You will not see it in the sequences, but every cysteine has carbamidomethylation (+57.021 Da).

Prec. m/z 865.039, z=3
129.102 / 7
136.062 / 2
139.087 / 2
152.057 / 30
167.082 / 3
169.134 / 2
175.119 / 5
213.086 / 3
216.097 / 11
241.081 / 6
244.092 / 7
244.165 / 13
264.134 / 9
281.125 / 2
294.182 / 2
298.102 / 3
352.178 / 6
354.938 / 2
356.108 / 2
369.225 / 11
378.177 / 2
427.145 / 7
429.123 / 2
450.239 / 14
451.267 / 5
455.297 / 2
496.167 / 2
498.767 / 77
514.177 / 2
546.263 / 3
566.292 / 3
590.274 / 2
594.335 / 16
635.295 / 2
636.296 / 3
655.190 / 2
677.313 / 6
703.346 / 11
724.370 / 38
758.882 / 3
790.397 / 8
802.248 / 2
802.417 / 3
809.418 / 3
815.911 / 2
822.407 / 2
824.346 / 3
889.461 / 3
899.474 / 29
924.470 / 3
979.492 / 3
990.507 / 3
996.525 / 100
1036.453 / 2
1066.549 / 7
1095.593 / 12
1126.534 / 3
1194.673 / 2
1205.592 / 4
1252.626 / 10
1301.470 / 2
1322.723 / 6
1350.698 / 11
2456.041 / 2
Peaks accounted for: y1 +R (175.119), y3 +IY (451.267), y4 +D (566.292), y5 +H (703.346), y5(2+) (352.178), y6 +V (802.417), y7 +P (899.474), y7(2+) (450.239), y8 +P (996.525), y8(2+) (498.767), y9 +V (1095.593), y10 +V (1194.673), y12 +GA (1322.723), b2 +NE (244.092), y8-NH3 (979.492), y20-H3PO4(2+) (1126.534), b12-H3PO4 (1301.470), a2 (216.097), internal-VPP (294.182), internal-PPVHD (546.263)
Candidates, best first:
1. NEDS(+79.97)DEDEEKGAVVPPVHDIYR, almost certain
Mods: phosphorylation on S4
Elemental formula: C106H162N29O45P
Intensity explained: 55%
Bonds covered: 11 of 21
Species: Homo sapiens
Measured neutral mass: 2592.095 Da
Cleavage: one end was not made by the enzyme

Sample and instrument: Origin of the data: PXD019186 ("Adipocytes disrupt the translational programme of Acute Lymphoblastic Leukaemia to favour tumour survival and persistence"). The sample was taken from Homo sapiens. Sample details: strain: Nalm-6; material: leukaemia cells isolated from co-culture; health: acute lymphoblastic leukaemia; medium: RPMI 1640 with 10% FBS; extract: phosphopeptides (TiO2 enrichment). Proteins were cut into peptides with trypsin. What were the spectra measured on? Q Exactive.